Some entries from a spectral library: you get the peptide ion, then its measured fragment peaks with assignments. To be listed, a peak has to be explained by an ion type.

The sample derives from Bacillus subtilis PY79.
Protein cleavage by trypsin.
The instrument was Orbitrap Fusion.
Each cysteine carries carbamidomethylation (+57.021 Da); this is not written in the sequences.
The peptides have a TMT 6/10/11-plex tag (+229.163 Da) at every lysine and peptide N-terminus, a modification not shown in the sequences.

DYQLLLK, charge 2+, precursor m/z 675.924
```text
(136.076,0.111) <imm. Y>
(230.171,1.000) <cleaved tag>
(345.198,0.474) <b1>
(376.277,0.565) <y1>
(480.267,0.096) <a2>
(489.362,0.223) <y2>
(508.262,0.135) <b2>
(602.446,0.084) <y3>
(608.327,0.060) <a3>
(636.322,0.233) <b3>
(721.412,0.063) <a4>
(749.407,0.139) <b4>
(862.488,0.077) <b5>
```
Estimated confidence: 90%
Competing matches: DYQLILK [5%]

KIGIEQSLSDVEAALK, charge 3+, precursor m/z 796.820
```text
(201.124,0.050) <SL internal>
(230.171,0.537) <cleaved tag>
(376.277,0.608) <y1>
(489.362,0.407) <y2>
(543.375,0.075) <y3-NH3>
(559.435,0.095) <a1>
(560.399,0.312) <y3>
(587.431,0.253) <b1>
(631.436,0.383) <y4>
(672.519,0.073) <a2>
(700.515,0.103) <b2>
(742.470,0.049) <y5-H2O>
(757.536,0.311) <b3>
(760.479,0.359) <y5>
(842.627,0.276) <a4>
(859.549,0.166) <y6>
(870.621,0.240) <b4>
(971.670,0.178) <a5>
(974.574,0.094) <y7>
(999.663,0.602) <b5>
(1061.608,0.221) <y8>
(1099.728,0.254) <a6>
(1127.722,0.739) <b6>
(1186.759,0.251) <a7>
(1196.743,0.358) <b7-H2O>
(1214.753,0.730) <b7>
(1309.826,0.098) <b8-H2O>
(1414.871,0.120) <b9>
(1511.884,0.198) <b10-H2O>
(1529.894,1.000) <b10>
(1628.967,0.109) <b11>
(1758.011,0.101) <b12>
(1829.048,0.049) <b13>
```
Estimated confidence: 90%

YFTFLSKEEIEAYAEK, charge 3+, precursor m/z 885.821
```text
(120.081,0.179) <imm. F>
(136.076,0.110) <imm. Y>
(230.171,1.000) <cleaved tag>
(365.240,0.093) <a1>
(376.277,0.370) <y1>
(393.235,0.178) <b1>
(505.320,0.106) <y2>
(512.308,0.039) <a2>
(540.303,0.114) <b2>
(558.347,0.104) <y3-H2O>
(576.357,0.187) <y3>
(641.352,0.108) <b3>
(673.402,0.040) <b7^2>
(739.422,0.088) <y4>
(788.428,0.107) <b4>
(810.458,0.139) <y5>
(901.507,0.097) <b5>
(939.500,0.110) <y6>
(988.539,0.038) <b6>
(1052.582,0.078) <y7>
(1058.592,0.034) <y14^2>
(1181.628,0.037) <y8>
(1446.844,0.063) <a8>
(1474.841,0.132) <b8>
(1603.884,0.256) <b9>
(1716.964,0.104) <b10>
(2263.240,0.091) <y15>
```
Estimated confidence: 99%

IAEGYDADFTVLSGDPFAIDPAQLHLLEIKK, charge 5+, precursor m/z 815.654
```text
(110.071,0.102) <imm. H>
(120.081,0.446) <imm. F>
(136.076,0.167) <imm. Y>
(201.124,0.073) <TV internal>
(217.134,0.195) <PF-CO internal>
(230.171,0.327) <cleaved tag>
(245.129,0.182) <PF internal>
(297.157,0.131) <PAQ internal>
(302.099,0.059) <DAD internal>
(315.261,0.064) <a1>
(316.167,0.191) <PFA internal>
(343.255,0.098) <b1>
(376.277,0.287) <y1>
(414.293,0.098) <b2>
(543.336,0.138) <b3>
(544.278,0.066) <PFAID internal>
(547.301,0.067) <PAQLH internal>
(600.358,0.198) <b4>
(660.385,0.061) <PAQLHL internal>
(733.536,0.089) <y2>
(763.422,0.208) <b5>
(846.621,0.128) <y3>
(878.449,0.502) <b6>
(949.486,0.233) <b7>
(975.663,0.154) <y4>
(1064.513,0.730) <b8>
(1088.747,0.370) <y5>
(1201.831,0.358) <y6>
(1211.585,0.099) <b9>
(1294.620,0.266) <b10-H2O>
(1312.627,0.132) <b10>
(1338.889,0.419) <y7>
(1451.976,0.209) <y8>
(1563.012,0.059) <y9-NH3>
(1651.082,0.069) <y10>
(1748.126,1.000) <y11>
(1863.156,0.279) <y12>
(1976.235,0.160) <y13>
(2047.270,0.135) <y14>
```
Estimated confidence: 99%

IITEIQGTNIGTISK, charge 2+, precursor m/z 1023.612
```text
(215.139,0.021) <IT internal>
(230.170,1.000) <cleaved tag>
(231.097,0.024) <TE internal>
(242.150,0.022) <IQ internal>
(315.260,0.381) <a1>
(326.172,0.029) <ITE-H2O internal>
(343.255,0.618) <b1>
(344.182,0.040) <ITE internal>
(376.276,0.198) <y1>
(386.205,0.022) <GTNI internal>
(428.344,0.070) <a2>
(456.339,0.365) <b2>
(463.309,0.376) <y2>
(529.392,0.025) <a3>
(539.376,0.039) <b3-H2O>
(557.387,0.247) <b3>
(576.393,0.122) <y3>
(658.435,0.191) <a4>
(668.419,0.119) <b4-H2O>
(677.441,0.075) <y4>
(686.430,0.728) <b4>
(716.452,0.035) <y5-H2O>
(734.463,0.370) <y5>
(771.520,0.078) <a5>
(799.514,0.284) <b5>
(847.546,0.095) <y6>
(899.576,0.030) <a6>
(927.573,0.229) <b6>
(961.592,0.087) <y7>
(984.593,0.089) <b7>
(1062.642,0.079) <y8>
(1067.634,0.028) <b8-H2O>
(1085.643,0.054) <b8>
(1101.645,0.047) <y9-H2O>
(1119.659,0.199) <y9>
(1171.690,0.020) <a9>
(1181.684,0.019) <b9-H2O>
(1199.685,0.142) <b9>
(1230.693,0.055) <y10-NH3>
(1247.718,0.115) <y10>
(1312.772,0.030) <b10>
(1360.798,0.065) <y11>
(1489.838,0.021) <y12>
(1590.883,0.025) <y13>
```
Estimated confidence: 99%

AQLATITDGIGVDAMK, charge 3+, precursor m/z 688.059
```text
(228.135,0.066) <GIG internal>
(230.171,1.000) <cleaved tag>
(301.209,0.055) <b1>
(376.277,0.787) <y1>
(429.268,0.098) <b2>
(507.318,0.139) <y2>
(542.352,0.138) <b3>
(578.356,0.200) <y3>
(613.389,0.245) <b4>
(686.446,0.145) <a5>
(693.383,0.276) <y4>
(696.427,0.233) <b5-H2O>
(714.437,0.343) <b5>
(809.511,0.106) <b6-H2O>
(827.521,0.145) <b6>
(849.473,0.190) <y6>
(1043.594,0.057) <b8>
(1100.617,0.262) <b9>
```
Estimated confidence: 99%